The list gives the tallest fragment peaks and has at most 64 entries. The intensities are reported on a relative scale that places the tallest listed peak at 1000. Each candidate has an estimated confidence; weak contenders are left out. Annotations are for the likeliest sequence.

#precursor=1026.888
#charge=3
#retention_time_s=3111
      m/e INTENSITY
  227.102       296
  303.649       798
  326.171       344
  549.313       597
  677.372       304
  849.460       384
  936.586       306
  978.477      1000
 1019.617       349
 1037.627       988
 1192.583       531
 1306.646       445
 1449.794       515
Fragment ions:
y5+	549.313
y6+ +Q	677.372
y8+ +AT	849.460
y11+ +DVE	1192.583
b9+	936.586
b10+ +T	1037.627
b10-H2O+	1019.617
internal EP	227.102
internal PEV	326.171
Hits: {"KPGVSQIILTPAGGEPEVIDVEATQGVFAR": "about even, 60%"}

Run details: Sample species: Amycolatopsis mediterranei S699. Conditions of this sample: material: cells. Protease for the digest: trypsin. MS used: Q Exactive.